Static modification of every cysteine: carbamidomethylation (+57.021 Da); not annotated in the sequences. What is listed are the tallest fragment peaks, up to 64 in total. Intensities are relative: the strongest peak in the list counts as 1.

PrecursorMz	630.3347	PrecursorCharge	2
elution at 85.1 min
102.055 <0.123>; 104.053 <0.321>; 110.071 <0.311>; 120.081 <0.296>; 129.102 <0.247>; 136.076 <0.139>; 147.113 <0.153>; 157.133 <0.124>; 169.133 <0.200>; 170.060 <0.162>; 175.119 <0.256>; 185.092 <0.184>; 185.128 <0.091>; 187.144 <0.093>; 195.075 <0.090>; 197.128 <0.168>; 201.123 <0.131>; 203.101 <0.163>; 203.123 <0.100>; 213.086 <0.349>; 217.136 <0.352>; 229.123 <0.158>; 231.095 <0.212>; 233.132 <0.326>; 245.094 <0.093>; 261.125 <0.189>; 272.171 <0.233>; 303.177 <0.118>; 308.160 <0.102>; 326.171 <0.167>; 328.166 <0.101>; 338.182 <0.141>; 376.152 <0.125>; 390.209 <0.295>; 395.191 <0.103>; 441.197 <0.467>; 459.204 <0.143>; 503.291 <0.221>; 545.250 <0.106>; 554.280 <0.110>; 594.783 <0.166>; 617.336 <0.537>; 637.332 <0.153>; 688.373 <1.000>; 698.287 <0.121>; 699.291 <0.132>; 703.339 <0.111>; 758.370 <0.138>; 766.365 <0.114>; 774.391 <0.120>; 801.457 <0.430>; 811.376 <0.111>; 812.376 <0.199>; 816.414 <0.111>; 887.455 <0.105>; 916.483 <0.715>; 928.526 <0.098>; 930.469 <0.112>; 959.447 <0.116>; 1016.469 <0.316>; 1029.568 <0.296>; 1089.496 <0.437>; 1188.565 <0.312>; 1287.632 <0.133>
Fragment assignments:
* 175.119 = y1
* 303.177 = y3
* 390.209 = y4
* 503.291 = y5
* 617.336 = y6
* 688.373 = y7
* 801.457 = y8
* 916.483 = y9
* 1029.568 = y10
* 231.095 = b2
* 459.204 = b4
* 213.086 = b2-H2O
* 326.171 = b3-H2O
* 441.197 = b4-H2O
* 554.280 = b5-H2O
* 102.055 = a1
* 203.101 = a2
* 157.133 = internal LA-CO
* 185.128 = internal LA
* 201.123 = internal LS
Candidate sequences:
  ETLDLANLSGAR | very strong, 99%
Formula: C52H90N16O20; Share of listed intensity explained: 44%; Bonds covered: 9 of 11; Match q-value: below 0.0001; Neutral mass: 1258.655 Da; Residues the ladder does not order: E1-T2, G10-A11
Likely co-fragmented peptide: M(+15.99)LDPMVVGEEHYEVAR [z=3] - b2 261.125, b3 376.152, y5 637.332, y6 774.391, y9 1089.496, y10 1188.565, y11 1287.632

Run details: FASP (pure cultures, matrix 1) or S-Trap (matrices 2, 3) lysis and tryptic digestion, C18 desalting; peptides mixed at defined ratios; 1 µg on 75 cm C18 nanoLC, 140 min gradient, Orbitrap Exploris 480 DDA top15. enzyme=trypsin. Mass spectrometer: Orbitrap Exploris 480. Fragmentation method: HCD.